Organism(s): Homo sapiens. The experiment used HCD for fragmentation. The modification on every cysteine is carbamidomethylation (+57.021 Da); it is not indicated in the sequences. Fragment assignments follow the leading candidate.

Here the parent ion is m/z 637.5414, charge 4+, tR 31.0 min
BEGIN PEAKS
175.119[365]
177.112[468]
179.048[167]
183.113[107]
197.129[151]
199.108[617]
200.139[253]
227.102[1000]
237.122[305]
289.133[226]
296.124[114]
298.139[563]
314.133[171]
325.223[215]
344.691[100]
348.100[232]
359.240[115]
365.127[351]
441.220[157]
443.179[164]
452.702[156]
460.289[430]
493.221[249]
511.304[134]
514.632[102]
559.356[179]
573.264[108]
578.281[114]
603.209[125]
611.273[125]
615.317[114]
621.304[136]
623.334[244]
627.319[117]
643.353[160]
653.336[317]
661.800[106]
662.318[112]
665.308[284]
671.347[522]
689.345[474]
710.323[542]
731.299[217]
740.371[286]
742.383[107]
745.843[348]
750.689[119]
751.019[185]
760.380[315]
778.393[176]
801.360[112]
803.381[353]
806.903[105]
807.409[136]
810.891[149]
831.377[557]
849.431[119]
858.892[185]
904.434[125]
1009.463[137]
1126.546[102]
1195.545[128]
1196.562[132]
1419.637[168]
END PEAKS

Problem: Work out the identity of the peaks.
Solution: internal-PEA at 298.139, b7 at 831.377, y11(2+) at 710.323, b6 at 671.347, y5 at 689.345, a7 at 803.381, y2 at 365.127, y12(2+) at 745.843, b6-H2O at 653.336, a2 at 200.139, y3 at 493.221, internal-PTDECK at 731.299, internal-KPV at 325.223, y14(2+) at 858.892, internal-PTD at 314.133, y11 at 1419.637, y1 at 179.048, internal-PTDE at 443.179, a6 at 643.353, internal-PVKW at 511.304, internal-PTDEC at 603.209, y9(2+) at 611.273, internal-PTD-H2O at 296.124, y13-H2O(2+) at 801.360, y10(2+) at 661.800

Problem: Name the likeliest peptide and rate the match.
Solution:
1) NLREGTCPEAPTDECKPVKWC (confident, 99%)

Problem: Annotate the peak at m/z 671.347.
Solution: m/z 671.347 = b6; the first 6 residues (NLREGT), charge 1+.

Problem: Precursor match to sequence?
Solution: The m/z calculates to 637.5411, so the error is +0.5 ppm.